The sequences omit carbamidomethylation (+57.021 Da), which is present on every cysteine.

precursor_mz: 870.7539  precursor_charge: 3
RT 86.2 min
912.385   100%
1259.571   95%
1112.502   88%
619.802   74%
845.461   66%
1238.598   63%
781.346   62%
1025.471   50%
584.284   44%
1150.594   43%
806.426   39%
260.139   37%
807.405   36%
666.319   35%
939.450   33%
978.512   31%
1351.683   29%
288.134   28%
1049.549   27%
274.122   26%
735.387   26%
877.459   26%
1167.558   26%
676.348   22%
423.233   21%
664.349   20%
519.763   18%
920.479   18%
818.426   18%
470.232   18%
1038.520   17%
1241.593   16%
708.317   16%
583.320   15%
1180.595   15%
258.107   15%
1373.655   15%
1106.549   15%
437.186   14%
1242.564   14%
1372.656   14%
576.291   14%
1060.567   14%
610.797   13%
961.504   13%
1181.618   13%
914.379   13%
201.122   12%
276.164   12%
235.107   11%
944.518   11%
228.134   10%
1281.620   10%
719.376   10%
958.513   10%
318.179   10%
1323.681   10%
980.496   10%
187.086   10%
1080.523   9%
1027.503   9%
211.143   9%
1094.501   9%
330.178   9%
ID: SPERLPSGDVEAIFSLMDNEFTR
Reliability: 99%
PTMs: none
Elemental formula: C113H176N30O39S
Theoretical neutral mass: 2609.2432 Da
Precursor error: -1.3 ppm
Intensity explained: 58%
Protein: glucose-6-phosphate 1-epimerase (A0A7M7G1L2)
Position in protein: 117-139
Precursor neutral mass: 2609.240 Da
Order taken from the database: S1-R4, P6-D9, N19-E20, T22-R23
Assignments:
276.164: y2
423.233: y3
666.319: y5
781.346: y6
912.385: y7
1025.471: y8
1112.502: y9
1259.571: y10
1372.656: y11
470.232: b4
583.320: b5
939.450: b9
1038.520: b10
519.763: b10²⁺
1167.558: b11
584.284: b11²⁺
1238.598: b12
619.802: b12²⁺
1351.683: b13
676.348: b13²⁺
807.405: b8-NH3
610.797: b12-H2O²⁺
1323.681: a13
201.122: internal-SL
211.143: internal-LP
235.107: internal-FS
1373.655: y11 M+1

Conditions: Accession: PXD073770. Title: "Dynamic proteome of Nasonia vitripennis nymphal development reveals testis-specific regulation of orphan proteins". The material is from Nasonia vitripennis. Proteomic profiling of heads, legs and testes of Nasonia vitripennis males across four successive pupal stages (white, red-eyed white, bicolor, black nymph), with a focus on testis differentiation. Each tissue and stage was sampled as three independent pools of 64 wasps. Digestion enzyme: trypsin. Instrument: Q Exactive HF.